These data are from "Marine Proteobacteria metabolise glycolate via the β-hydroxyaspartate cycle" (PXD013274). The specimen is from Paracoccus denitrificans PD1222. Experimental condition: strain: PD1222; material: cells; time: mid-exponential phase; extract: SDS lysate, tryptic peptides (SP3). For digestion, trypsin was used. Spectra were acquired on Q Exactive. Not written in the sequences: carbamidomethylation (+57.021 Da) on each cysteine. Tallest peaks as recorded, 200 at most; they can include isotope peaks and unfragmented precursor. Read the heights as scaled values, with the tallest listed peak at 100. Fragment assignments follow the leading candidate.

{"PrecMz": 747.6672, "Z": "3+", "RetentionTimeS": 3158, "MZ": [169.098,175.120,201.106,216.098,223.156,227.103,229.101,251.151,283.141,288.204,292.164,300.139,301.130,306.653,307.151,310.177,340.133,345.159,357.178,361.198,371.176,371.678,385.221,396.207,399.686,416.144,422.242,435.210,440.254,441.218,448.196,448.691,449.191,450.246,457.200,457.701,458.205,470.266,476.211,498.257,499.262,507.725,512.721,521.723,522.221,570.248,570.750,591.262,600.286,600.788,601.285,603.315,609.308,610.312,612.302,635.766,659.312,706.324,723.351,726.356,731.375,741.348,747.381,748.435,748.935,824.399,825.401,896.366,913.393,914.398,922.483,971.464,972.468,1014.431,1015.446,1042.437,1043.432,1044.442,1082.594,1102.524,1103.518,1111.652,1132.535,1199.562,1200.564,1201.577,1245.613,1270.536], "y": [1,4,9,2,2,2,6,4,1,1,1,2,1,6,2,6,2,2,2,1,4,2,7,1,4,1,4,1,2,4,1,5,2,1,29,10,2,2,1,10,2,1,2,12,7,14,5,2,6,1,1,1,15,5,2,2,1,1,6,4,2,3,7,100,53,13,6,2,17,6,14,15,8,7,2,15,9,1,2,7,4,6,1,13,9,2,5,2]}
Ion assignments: [(310.18, "y2"), (441.22, "y3"), (609.31, "y5"), (723.35, "y6"), (824.40, "y7"), (971.46, "y8"), (1199.56, "y10"), (600.29, "y10^2"), (361.20, "b3"), (498.26, "b4"), (612.30, "b5"), (306.65, "b5^2"), (741.35, "b6"), (371.18, "b6^2"), (399.69, "b7^2"), (913.39, "b8"), (457.20, "b8^2"), (1042.44, "b9"), (521.72, "b9^2"), (570.25, "b10^2"), (1270.54, "b11"), (635.77, "b11^2"), (292.16, "y2-H2O"), (706.32, "y6-NH3"), (896.37, "b8-NH3"), (448.20, "b8-H2O^2"), (448.69, "b8-NH3^2"), (512.72, "b9-H2O^2"), (470.27, "a4"), (169.10, "int PA"), (201.11, "int PM-CO"), (216.10, "int TN"), (227.10, "int EP"), (229.10, "int PM"), (283.14, "int NPA"), (300.14, "int PAM"), (416.14, "int NEGD"), (591.26, "int PMFTN"), (371.68, "b6^2 M+1"), (449.19, "b8-NH3^2 M+1"), (457.70, "b8^2 M+1"), (458.21, "b8^2 M+2"), (499.26, "b4 M+1"), (522.22, "b9^2 M+1"), (570.75, "b10^2 M+1"), (600.79, "y10^2 M+1"), (601.29, "y10^2 M+2"), (610.31, "y5 M+1"), (825.40, "y7 M+1"), (914.40, "b8 M+1"), (972.47, "y8 M+1"), (1043.43, "b9 M+1"), (1044.44, "b9 M+2"), (1200.56, "y10 M+1"), (1201.58, "y10 M+2")]
Possible identities:
#1 RFGHNEGDEPMFTNPAMYK [99%]
Modified residues: none
Molecular formula: C98H141N27O30S2
Monoisotopic mass: 2239.9779 Da
Mass error: +0.8 ppm
Bond coverage: 14 of 18
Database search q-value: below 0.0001
Organism: Paracoccus denitrificans
Neutral mass: 2239.980 Da